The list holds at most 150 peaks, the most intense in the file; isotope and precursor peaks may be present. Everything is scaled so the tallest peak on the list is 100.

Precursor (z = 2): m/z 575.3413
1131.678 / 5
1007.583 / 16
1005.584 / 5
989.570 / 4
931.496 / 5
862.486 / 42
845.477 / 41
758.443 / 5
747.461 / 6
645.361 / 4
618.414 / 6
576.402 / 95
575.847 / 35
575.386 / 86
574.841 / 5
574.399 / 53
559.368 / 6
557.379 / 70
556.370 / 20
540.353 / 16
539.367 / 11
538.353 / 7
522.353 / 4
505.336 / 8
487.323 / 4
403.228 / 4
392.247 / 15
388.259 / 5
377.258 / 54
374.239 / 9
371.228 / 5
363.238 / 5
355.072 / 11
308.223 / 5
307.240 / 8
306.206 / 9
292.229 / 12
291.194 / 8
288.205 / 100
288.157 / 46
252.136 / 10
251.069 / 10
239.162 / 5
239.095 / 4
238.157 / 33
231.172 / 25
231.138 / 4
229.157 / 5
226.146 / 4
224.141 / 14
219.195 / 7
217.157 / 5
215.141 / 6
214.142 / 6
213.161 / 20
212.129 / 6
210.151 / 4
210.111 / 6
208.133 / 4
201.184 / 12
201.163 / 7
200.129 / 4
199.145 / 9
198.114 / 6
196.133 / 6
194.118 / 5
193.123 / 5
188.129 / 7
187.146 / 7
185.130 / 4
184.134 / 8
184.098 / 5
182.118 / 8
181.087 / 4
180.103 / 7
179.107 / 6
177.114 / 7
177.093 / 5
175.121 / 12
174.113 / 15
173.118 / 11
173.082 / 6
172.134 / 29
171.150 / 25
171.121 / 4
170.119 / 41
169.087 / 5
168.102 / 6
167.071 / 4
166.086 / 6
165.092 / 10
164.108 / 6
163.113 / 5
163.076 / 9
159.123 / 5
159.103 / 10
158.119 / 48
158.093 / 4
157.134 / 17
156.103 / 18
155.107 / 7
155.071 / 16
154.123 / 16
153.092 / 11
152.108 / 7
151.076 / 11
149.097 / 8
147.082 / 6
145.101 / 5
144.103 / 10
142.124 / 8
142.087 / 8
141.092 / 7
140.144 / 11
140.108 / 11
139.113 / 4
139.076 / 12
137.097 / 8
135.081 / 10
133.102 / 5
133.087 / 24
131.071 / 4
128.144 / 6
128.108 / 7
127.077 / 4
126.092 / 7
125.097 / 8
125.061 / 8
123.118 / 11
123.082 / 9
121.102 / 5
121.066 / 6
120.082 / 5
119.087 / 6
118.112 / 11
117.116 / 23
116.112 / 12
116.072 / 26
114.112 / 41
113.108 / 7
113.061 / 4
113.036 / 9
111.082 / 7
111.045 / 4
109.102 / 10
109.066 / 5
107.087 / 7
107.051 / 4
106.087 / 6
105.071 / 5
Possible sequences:
  (+304.21)-SILEN(+0.98)LR: secure
Modifications: an iTRAQ 8-plex tag on the N-terminus and deamidation on N5; Formula: C43[13C]7H88N13[15N]O16; Calculated mass: 1148.6708 Da; Mass error: -2.4 ppm; Matched intensity: 16%; Species: Homo sapiens; Stretches of unproven order: none
Ions assigned:
113.108	tag reporter
114.112	tag reporter
116.112	tag reporter
117.116	tag reporter
118.112	tag reporter
121.102	tag reporter
158.093	y1-NH3
175.121	y1
288.205	y2
392.247	b1
403.228	y3
487.323	b2-H2O
505.336	b2
618.414	b3
645.361	y5
747.461	b4
758.443	y6
862.486	b5

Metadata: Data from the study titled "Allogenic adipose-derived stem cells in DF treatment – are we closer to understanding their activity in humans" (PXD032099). Organism of origin: Homo sapiens. Conditions of this sample: material: wound scraping; clinical group: neuropathic diabetic foot ulcer. Proteolysis was carried out with trypsin. The peptides were measured on Q Exactive. Fragment peaks have been charge-reduced to 1+ wherever their charge could be determined.